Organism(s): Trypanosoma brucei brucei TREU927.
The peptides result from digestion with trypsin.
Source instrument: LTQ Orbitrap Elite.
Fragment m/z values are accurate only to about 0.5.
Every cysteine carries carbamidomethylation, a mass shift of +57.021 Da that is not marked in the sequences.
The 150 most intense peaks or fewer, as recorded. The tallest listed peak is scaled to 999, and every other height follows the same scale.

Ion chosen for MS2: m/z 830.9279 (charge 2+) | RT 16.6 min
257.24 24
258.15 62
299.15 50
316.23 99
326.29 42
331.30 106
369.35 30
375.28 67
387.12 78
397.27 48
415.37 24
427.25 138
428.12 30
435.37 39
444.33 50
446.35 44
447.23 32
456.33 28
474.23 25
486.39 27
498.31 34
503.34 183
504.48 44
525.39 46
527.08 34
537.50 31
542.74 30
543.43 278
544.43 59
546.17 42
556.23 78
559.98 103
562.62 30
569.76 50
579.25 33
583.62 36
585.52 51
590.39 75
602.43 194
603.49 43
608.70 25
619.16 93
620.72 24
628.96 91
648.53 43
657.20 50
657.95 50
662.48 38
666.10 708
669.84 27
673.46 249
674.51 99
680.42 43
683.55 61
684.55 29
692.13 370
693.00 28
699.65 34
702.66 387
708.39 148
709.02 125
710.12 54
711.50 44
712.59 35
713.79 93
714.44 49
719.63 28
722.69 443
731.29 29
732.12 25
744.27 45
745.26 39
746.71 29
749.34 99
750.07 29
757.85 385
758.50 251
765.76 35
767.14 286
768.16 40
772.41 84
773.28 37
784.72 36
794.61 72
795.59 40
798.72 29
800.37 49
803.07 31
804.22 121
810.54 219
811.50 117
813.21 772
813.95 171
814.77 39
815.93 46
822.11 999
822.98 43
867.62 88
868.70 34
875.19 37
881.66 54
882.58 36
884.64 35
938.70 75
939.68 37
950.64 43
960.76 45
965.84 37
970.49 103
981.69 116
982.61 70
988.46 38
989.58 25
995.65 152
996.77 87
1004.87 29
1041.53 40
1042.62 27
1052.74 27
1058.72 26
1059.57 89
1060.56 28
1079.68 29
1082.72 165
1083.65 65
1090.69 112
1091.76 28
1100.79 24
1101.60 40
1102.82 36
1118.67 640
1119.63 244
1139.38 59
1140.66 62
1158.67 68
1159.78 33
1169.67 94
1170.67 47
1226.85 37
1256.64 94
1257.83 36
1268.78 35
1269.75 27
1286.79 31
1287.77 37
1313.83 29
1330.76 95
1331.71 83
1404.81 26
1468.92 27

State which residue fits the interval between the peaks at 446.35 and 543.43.
Observed difference: 97.08. Matching residue: proline (P). Residue mass: 97.05.

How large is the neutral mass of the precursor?
Multiplying (m/z − 1.00728) by 2 gives a neutral mass of 1659.841 Da.

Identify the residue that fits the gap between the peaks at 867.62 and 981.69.
Spacing 114.07 -> asparagine (N), residue mass 114.04.

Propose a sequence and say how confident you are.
{"YDRLYGVNHPDIAK": "99%"}

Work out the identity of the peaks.
331.30 y3 | 435.37 b3 | 446.35 y4 | 525.39 y5-H2O | 543.43 y5 | 544.43 y5+i | 559.98 b9(2+) | 662.48 y6-H2O | 666.10 b11(2+) | 680.42 y6 | 692.13 y12(2+) | 711.50 b5 | 722.69 b12(2+) | 757.85 b13(2+) | 794.61 y7 | 795.59 y7+i | 822.11 parent-H2O(2+) | 867.62 b7 | 868.70 b7+i | 950.64 y9 | 981.69 b8 | 982.61 b8+i | 1090.69 a9 | 1101.60 b9-NH3 | 1118.67 b9 | 1119.63 b9+i | 1330.76 b11 | 1331.71 b11+i

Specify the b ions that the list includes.
b3, b5, b7, b8, b9, b11, b12 and b13.